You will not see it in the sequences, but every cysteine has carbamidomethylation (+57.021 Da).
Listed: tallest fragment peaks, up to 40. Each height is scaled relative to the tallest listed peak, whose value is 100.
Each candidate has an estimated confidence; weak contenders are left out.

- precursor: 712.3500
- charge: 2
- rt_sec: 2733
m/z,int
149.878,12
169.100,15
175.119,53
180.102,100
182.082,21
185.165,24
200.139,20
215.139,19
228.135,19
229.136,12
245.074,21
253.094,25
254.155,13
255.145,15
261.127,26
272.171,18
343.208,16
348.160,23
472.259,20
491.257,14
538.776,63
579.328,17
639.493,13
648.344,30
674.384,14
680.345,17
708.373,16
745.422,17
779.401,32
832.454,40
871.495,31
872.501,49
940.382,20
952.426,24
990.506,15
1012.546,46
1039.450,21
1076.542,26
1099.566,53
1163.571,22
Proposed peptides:
1. LM[+15.9949]SPM[+15.9949]SAEATVVR, probability 99%
Mods: oxidation on M2 and oxidation on M5
Elemental formula: C58H102N16O21S2
Monoisotopic mass: 1422.6847 Da
Precursor mass error: +0.5 ppm
Explained intensity: 31%
Bond coverage: 6 of 12
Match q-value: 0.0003
Source protein: Lon protease (lon, Q1LM64)
Location: 282-294
Fragment annotation: 175.12 -> y1 | 674.38 -> y6 | 745.42 -> y7 | 832.45 -> y8 | 1076.54 -> y10 | 538.78 -> y10 2+ | 1163.57 -> y11 | 261.13 -> b2 | 348.16 -> b3 | 1012.55 -> y10-CH4SO

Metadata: The sample analysed here came from Cupriavidus metallidurans CH34. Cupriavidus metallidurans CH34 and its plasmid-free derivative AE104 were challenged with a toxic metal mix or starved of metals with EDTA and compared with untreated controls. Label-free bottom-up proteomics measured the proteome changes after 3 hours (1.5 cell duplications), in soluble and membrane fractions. Sample conditions: medium: Tris-buffered mineral salt medium with sodium gluconate. Proteins were digested with trypsin. Measured on Orbitrap Exploris 480 (HCD).